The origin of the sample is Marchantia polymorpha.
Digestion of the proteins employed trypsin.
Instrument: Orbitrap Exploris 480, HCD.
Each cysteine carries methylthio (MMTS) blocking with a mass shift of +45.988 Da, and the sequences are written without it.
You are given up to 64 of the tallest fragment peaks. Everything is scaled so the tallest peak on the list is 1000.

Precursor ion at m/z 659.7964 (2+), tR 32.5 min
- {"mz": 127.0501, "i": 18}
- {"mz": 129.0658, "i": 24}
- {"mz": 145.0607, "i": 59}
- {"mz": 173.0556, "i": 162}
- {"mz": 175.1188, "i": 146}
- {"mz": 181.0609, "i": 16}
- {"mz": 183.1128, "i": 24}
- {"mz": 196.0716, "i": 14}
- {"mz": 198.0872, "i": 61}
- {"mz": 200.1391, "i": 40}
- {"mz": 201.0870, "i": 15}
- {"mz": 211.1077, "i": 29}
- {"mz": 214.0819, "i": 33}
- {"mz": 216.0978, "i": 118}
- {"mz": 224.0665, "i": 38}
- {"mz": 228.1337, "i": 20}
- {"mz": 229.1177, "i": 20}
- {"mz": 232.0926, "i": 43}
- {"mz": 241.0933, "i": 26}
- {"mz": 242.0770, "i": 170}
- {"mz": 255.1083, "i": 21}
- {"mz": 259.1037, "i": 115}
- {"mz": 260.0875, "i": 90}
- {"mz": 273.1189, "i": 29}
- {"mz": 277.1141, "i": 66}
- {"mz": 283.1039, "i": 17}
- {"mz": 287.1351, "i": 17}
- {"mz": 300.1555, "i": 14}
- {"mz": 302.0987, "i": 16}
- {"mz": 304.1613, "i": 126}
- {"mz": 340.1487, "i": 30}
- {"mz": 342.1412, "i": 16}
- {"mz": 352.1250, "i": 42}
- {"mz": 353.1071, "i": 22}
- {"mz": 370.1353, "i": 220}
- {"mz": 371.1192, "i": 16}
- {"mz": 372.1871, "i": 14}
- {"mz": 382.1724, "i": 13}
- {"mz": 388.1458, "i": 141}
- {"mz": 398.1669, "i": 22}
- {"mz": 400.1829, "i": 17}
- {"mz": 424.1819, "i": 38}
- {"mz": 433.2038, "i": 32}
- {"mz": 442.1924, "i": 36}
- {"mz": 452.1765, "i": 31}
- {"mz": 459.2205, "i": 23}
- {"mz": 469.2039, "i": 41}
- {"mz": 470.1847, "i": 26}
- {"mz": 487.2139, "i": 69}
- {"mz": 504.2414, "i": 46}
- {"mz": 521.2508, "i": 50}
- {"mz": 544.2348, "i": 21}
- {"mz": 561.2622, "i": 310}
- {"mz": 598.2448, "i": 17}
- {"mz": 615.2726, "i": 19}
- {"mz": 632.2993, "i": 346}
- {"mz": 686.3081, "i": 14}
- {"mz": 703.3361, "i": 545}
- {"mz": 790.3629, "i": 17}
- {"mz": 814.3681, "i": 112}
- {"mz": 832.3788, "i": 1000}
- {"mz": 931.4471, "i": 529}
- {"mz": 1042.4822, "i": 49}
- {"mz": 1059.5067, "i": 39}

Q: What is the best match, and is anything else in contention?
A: DGSQVEAAGAEER 0.99

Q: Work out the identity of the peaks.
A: 129.0658 -> internal AG, 145.0607 -> a2, 173.0556 -> b2, 175.1188 -> y1, 198.0872 -> internal SQ-18, 200.1391 -> internal QV-28, 201.0870 -> internal EA, 211.1077 -> internal VE-18, 216.0978 -> internal SQ, 228.1337 -> internal QV, 229.1177 -> internal VE, 232.0926 -> a3, 242.0770 -> b3-18, 255.1083 -> internal GSQ-18, 260.0875 -> b3, 273.1189 -> internal GSQ, 287.1351 -> y2-17, 300.1555 -> internal VEA, 304.1613 -> y2, 370.1353 -> b4-18, 371.1192 -> b4-17, 372.1871 -> internal GSQV, 388.1458 -> b4, 433.2038 -> y3, 459.2205 -> a5, 469.2039 -> b5-18, 470.1847 -> b5-17, 487.2139 -> b5, 504.2414 -> y4, 521.2508 -> y10-18^2, 544.2348 -> y5-17, 561.2622 -> y5, 598.2448 -> b6-18, 615.2726 -> y6-17, 632.2993 -> y6, 686.3081 -> y7-17, 703.3361 -> y7, 814.3681 -> y8-18, 832.3788 -> y8, 931.4471 -> y9, 1042.4822 -> y10-17, 1059.5067 -> y10

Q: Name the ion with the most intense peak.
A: That's y8 at m/z 832.3788, in other words the last 8 residues (EAAGAEER), charge 1+.

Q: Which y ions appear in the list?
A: y1, y2, y3, y4, y5, y6, y7, y8, y9 and y10.

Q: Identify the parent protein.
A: HTH La-type RNA-binding domain-containing protein (AXG93_3932s1120, A0A176VHF9), residues 186 to 198.